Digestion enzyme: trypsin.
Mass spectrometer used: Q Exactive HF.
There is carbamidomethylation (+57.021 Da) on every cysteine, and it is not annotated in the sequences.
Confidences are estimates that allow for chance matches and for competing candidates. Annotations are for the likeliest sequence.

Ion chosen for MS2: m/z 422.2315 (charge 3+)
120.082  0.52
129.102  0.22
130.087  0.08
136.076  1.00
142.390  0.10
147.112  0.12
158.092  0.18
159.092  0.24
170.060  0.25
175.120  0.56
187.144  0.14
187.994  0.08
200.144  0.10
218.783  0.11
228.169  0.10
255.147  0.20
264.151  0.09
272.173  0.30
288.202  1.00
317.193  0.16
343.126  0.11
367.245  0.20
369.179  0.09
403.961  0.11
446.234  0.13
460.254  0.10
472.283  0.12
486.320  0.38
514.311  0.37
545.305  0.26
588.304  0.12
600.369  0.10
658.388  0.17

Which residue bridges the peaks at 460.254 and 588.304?
The gap is 128.050, which matches glutamine (Q), residue mass 128.059.

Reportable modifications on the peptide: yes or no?
Modifications to report: none.

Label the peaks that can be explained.
  120.082 imm F
  136.076 imm Y
  158.092 y(1)-NH3
  175.120 y(1)
  288.202 y(2)
  367.245 b(3)
  460.254 y(4)
  486.320 a(4)
  514.311 b(4)
  588.304 y(5)

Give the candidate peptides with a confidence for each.
RPLFYQGDIR (confidence 99%)